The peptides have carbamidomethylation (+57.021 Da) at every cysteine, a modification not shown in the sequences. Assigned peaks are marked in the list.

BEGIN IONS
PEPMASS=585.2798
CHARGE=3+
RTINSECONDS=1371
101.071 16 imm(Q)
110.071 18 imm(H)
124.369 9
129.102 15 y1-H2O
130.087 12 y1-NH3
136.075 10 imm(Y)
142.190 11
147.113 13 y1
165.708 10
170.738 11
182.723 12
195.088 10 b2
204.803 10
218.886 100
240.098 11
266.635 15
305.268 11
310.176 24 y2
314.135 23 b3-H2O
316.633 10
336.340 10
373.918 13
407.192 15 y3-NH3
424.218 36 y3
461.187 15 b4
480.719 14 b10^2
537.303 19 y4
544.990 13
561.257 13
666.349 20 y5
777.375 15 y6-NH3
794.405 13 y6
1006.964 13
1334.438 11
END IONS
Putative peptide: GHHEVGTGGQQEINYK (99%)
Modifications: none; Elemental formula: C74H112N24O26; Theoretical neutral mass: 1752.8180 Da; Cleavages seen: 8 of 15; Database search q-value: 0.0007; Neutral mass: 1752.818 Da; Residues the ladder does not order: G1-H2, H3-E4, V5-Q10

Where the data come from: Peptides were produced with trypsin as the protease. Data were collected with HCD fragmentation on Q Exactive.